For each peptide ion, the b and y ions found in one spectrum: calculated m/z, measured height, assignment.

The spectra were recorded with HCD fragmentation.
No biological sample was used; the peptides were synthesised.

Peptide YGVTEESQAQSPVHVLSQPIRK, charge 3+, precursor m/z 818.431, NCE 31
147.113 | 23 y1
221.092 | 98 b2
303.214 | 10 y2
320.160 | 40 b3
421.208 | 19 b4
513.351 | 37 y4
539.330 | 22 y9^2
637.391 | 25 y11^2
680.907 | 27 y12^2
780.454 | 58 y14^2
841.525 | 53 y7
844.484 | 24 y15^2
888.000 | 87 y16^2
940.594 | 24 y8
952.521 | 83 y17^2
965.421 | 11 b9
1017.042 | 56 y18^2
1019.497 | 24 b19^2
1067.566 | 100 y19^2
1077.653 | 21 y9
1273.774 | 32 y11
1360.806 | 25 y12

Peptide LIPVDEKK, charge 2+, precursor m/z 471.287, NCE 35
147.113 | 28 y1
227.175 | 17 b2
275.208 | 13 y2
358.203 | 100 y6^2
404.250 | 8 y3
519.277 | 25 y4
618.346 | 18 y5
715.398 | 88 y6

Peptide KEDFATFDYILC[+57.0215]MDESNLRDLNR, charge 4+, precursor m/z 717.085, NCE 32
175.119 | 8 y1
258.145 | 1 b2
289.162 | 1 y2
373.172 | 2 b3
393.733 | 1 y6^2
402.246 | 12 y3
450.754 | 2 y7^2
477.714 | 2 b8^2
494.270 | 8 y8^2
508.229 | 5 y12^3
517.273 | 3 y4
520.240 | 2 b4
545.924 | 3 y13^3
558.791 | 26 y9^2
591.277 | 7 b5
615.787 | 1 b10^2
616.305 | 27 y10^2
681.825 | 45 y11^2
692.325 | 8 b6
761.840 | 100 y12^2
818.383 | 95 y13^2
839.393 | 3 b7
874.925 | 16 y14^2
954.420 | 21 b8
956.456 | 5 y15^2
1013.970 | 3 y16^2
1117.484 | 17 b9
1230.568 | 7 b10
1343.652 | 1 b11

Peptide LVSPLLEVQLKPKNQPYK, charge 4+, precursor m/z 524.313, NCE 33
147.113 | 25 y1
213.160 | 70 b2
300.192 | 16 b3
397.245 | 5 b4
407.229 | 15 y3
437.743 | 9 y7^2
501.790 | 9 y8^2
528.975 | 9 y13^3
535.287 | 4 y4
558.332 | 8 y9^2
566.670 | 8 y14^3
599.021 | 100 y15^3
622.362 | 23 y10^2
628.031 | 53 y16^3
649.330 | 7 y5
671.896 | 35 y11^2
736.417 | 61 y12^2
792.959 | 81 y13^2
849.501 | 54 y14^2
874.478 | 37 y7
898.027 | 10 y15^2
1002.573 | 6 y8
1115.657 | 5 y9

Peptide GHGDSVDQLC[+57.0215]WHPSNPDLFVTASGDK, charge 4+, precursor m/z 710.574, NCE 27
147.113 | 6 y1
195.088 | 8 b2
262.140 | 3 y2
319.161 | 9 y3
334.635 | 4 b7^2
339.177 | 5 y7^2
367.136 | 2 b4
398.665 | 7 b8^2
406.193 | 18 y4
412.711 | 5 y8^2
454.168 | 2 b5
455.207 | 7 b9^2
469.253 | 2 y9^2
477.230 | 25 y5
535.222 | 4 b10^2
553.237 | 9 b6
578.278 | 100 y6
634.932 | 3 b17^3
668.263 | 9 b7
677.346 | 82 y7
681.991 | 2 y18^3
696.791 | 5 b12^2
745.318 | 2 b13^2
788.355 | 4 b21^3
788.833 | 3 b14^2
796.322 | 16 b8
824.415 | 65 y8
845.855 | 51 b15^2
885.926 | 2 y16^2
909.406 | 11 b9
937.499 | 22 y9
951.895 | 91 b17^2
965.941 | 9 y17^2
1008.437 | 60 b18^2
1022.483 | 8 y18^2
1052.526 | 3 y10
1081.971 | 28 b19^2
1131.505 | 3 b20^2
1255.516 | 2 b11
1392.575 | 5 b12

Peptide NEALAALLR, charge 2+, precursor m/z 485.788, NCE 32
175.119 | 18 y1
244.093 | 100 b2
272.184 | 1 y5^2
288.203 | 8 y2
315.130 | 66 b3
328.726 | 2 y6^2
364.245 | 1 y7^2
401.287 | 14 y3
428.214 | 4 b4
472.324 | 45 y4
499.251 | 1 b5
543.361 | 100 y5
570.288 | 1 b6
656.445 | 73 y6
727.482 | 98 y7
856.525 | 4 y8

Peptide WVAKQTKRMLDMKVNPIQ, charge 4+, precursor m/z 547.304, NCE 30
147.076 | 100 y1
260.160 | 3 y2
286.155 | 7 b2
453.252 | 3 b11^3
471.256 | 5 y4
572.653 | 5 b14^3
610.667 | 18 b15^3
610.674 | 18 y15^3
613.346 | 4 b5
621.861 | 3 b10^2
634.354 | 10 y16^3
643.018 | 31 b16^3
667.376 | 3 y17^3
679.374 | 10 b11^2
680.713 | 29 b17^3
714.393 | 4 b6
744.894 | 6 b12^2
808.942 | 4 b13^2
858.476 | 5 b14^2
915.497 | 10 b15^2
915.508 | 10 y15^2

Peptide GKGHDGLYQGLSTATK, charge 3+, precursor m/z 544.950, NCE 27
147.113 | 5 y1
186.124 | 3 b2
190.606 | 1 b4^2
243.145 | 1 b3
248.119 | 2 b5^2
248.160 | 6 y2
254.142 | 1 y5^2
276.630 | 1 b6^2
310.684 | 2 y6^2
333.172 | 13 b7^2
339.195 | 1 y7^2
380.204 | 4 b4
403.224 | 11 y8^2
414.704 | 49 b8^2
420.245 | 8 y4
478.733 | 64 b9^2
484.756 | 12 y9^2
495.231 | 5 b5
507.277 | 37 y5
552.253 | 4 b6
563.786 | 13 b11^2
569.809 | 1 y11^2
607.302 | 3 b12^2
620.361 | 14 y6
627.322 | 1 y12^2
657.826 | 1 b13^2
665.337 | 30 b7
677.383 | 100 y7
693.344 | 2 b14^2
695.852 | 1 y13^2
724.362 | 6 y14^2
743.868 | 2 b15^2
788.410 | 18 y15^2
805.441 | 24 y8
828.400 | 19 b8
956.458 | 2 b9
968.505 | 6 y9
1013.480 | 3 b10
1081.589 | 1 y10
1126.564 | 1 b11
1138.610 | 1 y11
1213.596 | 1 b12
1253.637 | 1 y12

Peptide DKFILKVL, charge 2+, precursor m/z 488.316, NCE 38
132.102 | 47 y1
231.170 | 50 y2
244.129 | 100 b2
359.265 | 79 y3
373.234 | 3 b6^2
391.198 | 98 b3
422.768 | 10 b7^2
430.802 | 6 y7^2
472.349 | 32 y4
504.282 | 70 b4
585.433 | 12 y5
617.366 | 37 b5
732.502 | 14 y6
745.461 | 9 b6
844.529 | 5 b7

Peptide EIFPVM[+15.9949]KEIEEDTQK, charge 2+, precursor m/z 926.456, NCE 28
147.113 | 5 y1
243.134 | 25 b2
275.171 | 5 y2
376.219 | 12 y3
390.202 | 6 b3
491.246 | 8 y4
620.289 | 6 y5
633.798 | 7 y10^2
683.332 | 6 y11^2
731.858 | 100 y12^2
749.331 | 5 y6
805.393 | 66 y13^2
862.415 | 5 y7
990.496 | 4 b8
991.458 | 9 y8
1119.553 | 12 y9
1232.623 | 4 b10
1266.588 | 8 y10
1462.709 | 14 y12